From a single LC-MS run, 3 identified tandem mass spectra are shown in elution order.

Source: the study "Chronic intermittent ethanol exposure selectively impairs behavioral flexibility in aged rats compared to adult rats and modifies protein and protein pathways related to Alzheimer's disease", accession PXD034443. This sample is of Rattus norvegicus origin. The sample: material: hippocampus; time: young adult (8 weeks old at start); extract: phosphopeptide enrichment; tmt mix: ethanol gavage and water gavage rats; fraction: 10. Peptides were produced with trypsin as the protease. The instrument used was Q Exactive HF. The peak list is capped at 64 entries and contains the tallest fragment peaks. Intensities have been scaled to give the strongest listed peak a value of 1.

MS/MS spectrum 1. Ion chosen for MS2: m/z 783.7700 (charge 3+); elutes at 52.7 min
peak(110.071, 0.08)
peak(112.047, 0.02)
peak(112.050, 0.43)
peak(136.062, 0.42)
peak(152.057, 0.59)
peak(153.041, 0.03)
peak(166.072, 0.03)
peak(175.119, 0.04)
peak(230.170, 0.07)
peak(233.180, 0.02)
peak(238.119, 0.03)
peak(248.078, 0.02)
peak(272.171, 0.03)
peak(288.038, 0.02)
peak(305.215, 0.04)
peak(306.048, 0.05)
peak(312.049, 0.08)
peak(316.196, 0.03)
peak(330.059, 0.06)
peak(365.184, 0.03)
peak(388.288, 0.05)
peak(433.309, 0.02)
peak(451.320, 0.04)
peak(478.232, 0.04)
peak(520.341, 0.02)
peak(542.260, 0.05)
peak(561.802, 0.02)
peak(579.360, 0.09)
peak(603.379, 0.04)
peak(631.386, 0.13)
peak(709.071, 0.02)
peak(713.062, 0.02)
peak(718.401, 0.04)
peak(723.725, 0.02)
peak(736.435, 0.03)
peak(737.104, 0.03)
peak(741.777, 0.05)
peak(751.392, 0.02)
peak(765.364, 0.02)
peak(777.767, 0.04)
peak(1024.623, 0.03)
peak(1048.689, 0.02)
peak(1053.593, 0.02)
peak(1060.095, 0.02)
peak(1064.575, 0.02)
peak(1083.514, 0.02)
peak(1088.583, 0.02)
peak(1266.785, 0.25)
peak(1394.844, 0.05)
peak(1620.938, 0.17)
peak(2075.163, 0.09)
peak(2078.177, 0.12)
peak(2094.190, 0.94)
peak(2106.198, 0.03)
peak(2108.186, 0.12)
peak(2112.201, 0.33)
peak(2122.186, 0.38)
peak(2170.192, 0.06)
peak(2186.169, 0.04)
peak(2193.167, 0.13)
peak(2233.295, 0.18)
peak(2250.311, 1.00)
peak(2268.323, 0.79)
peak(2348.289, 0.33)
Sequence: (tmtpro)-TRS(ph)PEQPGTK(tmtpro)PPLPR
ID confidence: fairly high, 85%
Runners-up: (tmtpro)-T(ph)RSPEQPGTK(tmtpro)PPLPR - very low, 5%
Positional isomers that this scan does not fully resolve.
Peaks accounted for for the first candidate:
peak(110.071, 0.08) (unknown)
peak(112.047, 0.02) (unknown)
peak(112.050, 0.43) (unknown)
peak(136.062, 0.42) (unknown)
peak(152.057, 0.59) (unknown)
peak(153.041, 0.03) (unknown)
peak(166.072, 0.03) (unknown)
peak(175.119, 0.04) (y1)
peak(230.170, 0.07) (unknown)
peak(233.180, 0.02) (unknown)
peak(238.119, 0.03) (unknown)
peak(248.078, 0.02) (unknown)
peak(272.171, 0.03) (y2)
peak(288.038, 0.02) (unknown)
peak(305.215, 0.04) (whole tag)
peak(306.048, 0.05) (unknown)
peak(312.049, 0.08) (unknown)
peak(316.196, 0.03) (b3-H3PO4^2)
peak(330.059, 0.06) (unknown)
peak(365.184, 0.03) (b3^2)
peak(388.288, 0.05) (unknown)
peak(433.309, 0.02) (unknown)
peak(451.320, 0.04) (unknown)
peak(478.232, 0.04) (b5^2)
peak(520.341, 0.02) (unknown)
peak(542.260, 0.05) (b6^2)
peak(561.802, 0.02) (unknown)
peak(579.360, 0.09) (y5)
peak(603.379, 0.04) (unknown)
peak(631.386, 0.13) (b3-H3PO4)
peak(709.071, 0.02) (unknown)
peak(713.062, 0.02) (unknown)
peak(718.401, 0.04) (unknown)
peak(723.725, 0.02) (unknown)
peak(736.435, 0.03) (unknown)
peak(737.104, 0.03) (unknown)
peak(741.777, 0.05) (unknown)
peak(751.392, 0.02) (unknown)
peak(765.364, 0.02) (unknown)
peak(777.767, 0.04) (p-H2O^3)
peak(1024.623, 0.03) (unknown)
peak(1048.689, 0.02) (unknown)
peak(1053.593, 0.02) (unknown)
peak(1060.095, 0.02) (unknown)
peak(1064.575, 0.02) (unknown)
peak(1083.514, 0.02) (b6)
peak(1088.583, 0.02) (unknown)
peak(1266.785, 0.25) (y9)
peak(1394.844, 0.05) (y10)
peak(1620.938, 0.17) (y12)
peak(2075.163, 0.09) (unknown)
peak(2078.177, 0.12) (unknown)
peak(2094.190, 0.94) (unknown)
peak(2106.198, 0.03) (unknown)
peak(2108.186, 0.12) (unknown)
peak(2112.201, 0.33) (unknown)
peak(2122.186, 0.38) (unknown)
peak(2170.192, 0.06) (unknown)
peak(2186.169, 0.04) (unknown)
peak(2193.167, 0.13) (unknown)
peak(2233.295, 0.18) (unknown)
peak(2250.311, 1.00) (unknown)
peak(2268.323, 0.79) (unknown)
peak(2348.289, 0.33) (unknown)

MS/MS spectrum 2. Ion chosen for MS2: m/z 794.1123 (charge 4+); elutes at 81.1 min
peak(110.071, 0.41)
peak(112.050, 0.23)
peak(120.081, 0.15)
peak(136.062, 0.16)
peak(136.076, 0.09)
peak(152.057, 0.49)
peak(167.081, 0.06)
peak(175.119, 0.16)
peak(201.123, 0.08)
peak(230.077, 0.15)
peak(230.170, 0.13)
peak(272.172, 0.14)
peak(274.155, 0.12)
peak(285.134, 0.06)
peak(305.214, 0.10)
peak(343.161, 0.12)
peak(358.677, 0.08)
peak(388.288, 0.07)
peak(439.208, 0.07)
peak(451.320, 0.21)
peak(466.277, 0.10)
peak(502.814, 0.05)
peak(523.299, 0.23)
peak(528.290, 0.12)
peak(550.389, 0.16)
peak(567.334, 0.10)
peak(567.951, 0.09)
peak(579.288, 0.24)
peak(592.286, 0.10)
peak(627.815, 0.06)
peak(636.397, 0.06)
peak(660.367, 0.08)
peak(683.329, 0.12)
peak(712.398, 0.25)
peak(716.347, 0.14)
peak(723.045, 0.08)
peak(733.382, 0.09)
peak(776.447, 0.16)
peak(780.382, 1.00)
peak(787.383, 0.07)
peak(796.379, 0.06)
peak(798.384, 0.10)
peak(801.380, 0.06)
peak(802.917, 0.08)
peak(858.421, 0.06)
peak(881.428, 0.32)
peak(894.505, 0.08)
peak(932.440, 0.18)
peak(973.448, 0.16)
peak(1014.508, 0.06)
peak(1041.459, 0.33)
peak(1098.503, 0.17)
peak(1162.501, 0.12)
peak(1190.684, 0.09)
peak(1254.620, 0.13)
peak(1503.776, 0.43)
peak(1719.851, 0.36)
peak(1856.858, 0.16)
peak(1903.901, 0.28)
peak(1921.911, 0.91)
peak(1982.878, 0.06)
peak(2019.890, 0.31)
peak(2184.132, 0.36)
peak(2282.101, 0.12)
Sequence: (tmtpro)-VRPYIAEGES(ph)DTDSDLC(cam)TPC(cam)GPPPR
ID confidence: fairly high, 95%
Runners-up: nothing close
Peaks accounted for:
peak(110.071, 0.41) (unknown)
peak(112.050, 0.23) (unknown)
peak(120.081, 0.15) (unknown)
peak(136.062, 0.16) (unknown)
peak(136.076, 0.09) (imm(Y))
peak(152.057, 0.49) (unknown)
peak(167.081, 0.06) (unknown)
peak(175.119, 0.16) (y1)
peak(201.123, 0.08) (unknown)
peak(230.077, 0.15) (unknown)
peak(230.170, 0.13) (unknown)
peak(272.172, 0.14) (y2)
peak(274.155, 0.12) (unknown)
peak(285.134, 0.06) (unknown)
peak(305.214, 0.10) (whole tag)
peak(343.161, 0.12) (unknown)
peak(358.677, 0.08) (unknown)
peak(388.288, 0.07) (unknown)
peak(439.208, 0.07) (unknown)
peak(451.320, 0.21) (unknown)
peak(466.277, 0.10) (y4)
peak(502.814, 0.05) (b6^2)
peak(523.299, 0.23) (y5)
peak(528.290, 0.12) (unknown)
peak(550.389, 0.16) (unknown)
peak(567.334, 0.10) (b7^2)
peak(567.951, 0.09) (unknown)
peak(579.288, 0.24) (unknown)
peak(592.286, 0.10) (unknown)
peak(627.815, 0.06) (unknown)
peak(636.397, 0.06) (unknown)
peak(660.367, 0.08) (b9^2)
peak(683.329, 0.12) (y6)
peak(712.398, 0.25) (unknown)
peak(716.347, 0.14) (unknown)
peak(723.045, 0.08) (unknown)
peak(733.382, 0.09) (unknown)
peak(776.447, 0.16) (unknown)
peak(780.382, 1.00) (y7)
peak(787.383, 0.07) (unknown)
peak(796.379, 0.06) (unknown)
peak(798.384, 0.10) (unknown)
peak(801.380, 0.06) (b11^2)
peak(802.917, 0.08) (b12-H3PO4^2)
peak(858.421, 0.06) (unknown)
peak(881.428, 0.32) (y8)
peak(894.505, 0.08) (unknown)
peak(932.440, 0.18) (unknown)
peak(973.448, 0.16) (unknown)
peak(1014.508, 0.06) (unknown)
peak(1041.459, 0.33) (y9)
peak(1098.503, 0.17) (unknown)
peak(1162.501, 0.12) (unknown)
peak(1190.684, 0.09) (b8)
peak(1254.620, 0.13) (unknown)
peak(1503.776, 0.43) (b11-H3PO4)
peak(1719.851, 0.36) (b13-H3PO4)
peak(1856.858, 0.16) (unknown)
peak(1903.901, 0.28) (unknown)
peak(1921.911, 0.91) (b15-H3PO4)
peak(1982.878, 0.06) (unknown)
peak(2019.890, 0.31) (b15)
peak(2184.132, 0.36) (unknown)
peak(2282.101, 0.12) (unknown)

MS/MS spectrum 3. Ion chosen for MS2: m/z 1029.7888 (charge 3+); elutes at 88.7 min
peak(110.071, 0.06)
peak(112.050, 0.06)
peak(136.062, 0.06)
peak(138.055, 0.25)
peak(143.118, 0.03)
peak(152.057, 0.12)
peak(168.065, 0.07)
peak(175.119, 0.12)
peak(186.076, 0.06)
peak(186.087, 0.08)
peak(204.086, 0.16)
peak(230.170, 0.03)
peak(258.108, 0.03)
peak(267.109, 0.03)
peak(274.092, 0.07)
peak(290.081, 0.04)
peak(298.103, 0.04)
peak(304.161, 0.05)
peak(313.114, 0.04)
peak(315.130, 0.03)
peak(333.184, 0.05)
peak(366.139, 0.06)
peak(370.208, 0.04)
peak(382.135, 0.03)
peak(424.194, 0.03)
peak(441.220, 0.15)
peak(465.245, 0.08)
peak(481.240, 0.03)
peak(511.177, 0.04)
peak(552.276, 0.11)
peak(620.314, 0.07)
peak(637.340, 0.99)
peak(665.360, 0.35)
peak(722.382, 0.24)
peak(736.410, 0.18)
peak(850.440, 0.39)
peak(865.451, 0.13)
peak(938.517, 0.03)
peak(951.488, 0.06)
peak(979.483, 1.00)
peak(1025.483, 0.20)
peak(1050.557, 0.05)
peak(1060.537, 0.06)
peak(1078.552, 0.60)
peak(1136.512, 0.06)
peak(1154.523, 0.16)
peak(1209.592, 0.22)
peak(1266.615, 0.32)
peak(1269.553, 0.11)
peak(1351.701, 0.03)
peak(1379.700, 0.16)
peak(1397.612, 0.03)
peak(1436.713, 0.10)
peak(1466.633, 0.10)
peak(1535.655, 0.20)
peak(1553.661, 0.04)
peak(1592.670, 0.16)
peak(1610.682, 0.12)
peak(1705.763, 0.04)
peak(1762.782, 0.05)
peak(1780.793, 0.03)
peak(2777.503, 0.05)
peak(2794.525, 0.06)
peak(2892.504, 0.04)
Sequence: (tmtpro)-C(cam)SLGQEVMGIGSS(ph)QDEC(cam)EVPVHER
ID confidence: fairly high, 85%
Runners-up: (tmtpro)-C(cam)SLGQEVMGIGS(ph)SQDEC(cam)EVPVHER - very low, 10%
Positional isomers that this scan does not fully resolve.
Peaks accounted for for the first candidate:
peak(110.071, 0.06) (imm(H))
peak(112.050, 0.06) (unknown)
peak(136.062, 0.06) (unknown)
peak(138.055, 0.25) (unknown)
peak(143.118, 0.03) (unknown)
peak(152.057, 0.12) (unknown)
peak(168.065, 0.07) (unknown)
peak(175.119, 0.12) (y1)
peak(186.076, 0.06) (unknown)
peak(186.087, 0.08) (internal GQ)
peak(204.086, 0.16) (unknown)
peak(230.170, 0.03) (unknown)
peak(258.108, 0.03) (internal QE)
peak(267.109, 0.03) (internal HE)
peak(274.092, 0.07) (unknown)
peak(290.081, 0.04) (internal EC(cam))
peak(298.103, 0.04) (unknown)
peak(304.161, 0.05) (y2)
peak(313.114, 0.04) (unknown)
peak(315.130, 0.03) (internal GQE)
peak(333.184, 0.05) (unknown)
peak(366.139, 0.06) (unknown)
peak(370.208, 0.04) (unknown)
peak(382.135, 0.03) (unknown)
peak(424.194, 0.03) (y3-NH3)
peak(441.220, 0.15) (y3)
peak(465.245, 0.08) (b1)
peak(481.240, 0.03) (unknown)
peak(511.177, 0.04) (unknown)
peak(552.276, 0.11) (b2)
peak(620.314, 0.07) (y5-NH3)
peak(637.340, 0.99) (y5)
peak(665.360, 0.35) (b3)
peak(722.382, 0.24) (b4)
peak(736.410, 0.18) (y6)
peak(850.440, 0.39) (b5)
peak(865.451, 0.13) (y7)
peak(938.517, 0.03) (unknown)
peak(951.488, 0.06) (a6)
peak(979.483, 1.00) (b6)
peak(1025.483, 0.20) (y8)
peak(1050.557, 0.05) (a7)
peak(1060.537, 0.06) (b7-H2O)
peak(1078.552, 0.60) (b7)
peak(1136.512, 0.06) (y9-H2O)
peak(1154.523, 0.16) (y9)
peak(1209.592, 0.22) (b8)
peak(1266.615, 0.32) (b9)
peak(1269.553, 0.11) (y10)
peak(1351.701, 0.03) (a10)
peak(1379.700, 0.16) (b10)
peak(1397.612, 0.03) (y11)
peak(1436.713, 0.10) (b11)
peak(1466.633, 0.10) (y12-H3PO4)
peak(1535.655, 0.20) (unknown)
peak(1553.661, 0.04) (y13-H3PO4)
peak(1592.670, 0.16) (unknown)
peak(1610.682, 0.12) (y14-H3PO4)
peak(1705.763, 0.04) (unknown)
peak(1762.782, 0.05) (unknown)
peak(1780.793, 0.03) (y16-H3PO4)
peak(2777.503, 0.05) (unknown)
peak(2794.525, 0.06) (unknown)
peak(2892.504, 0.04) (unknown)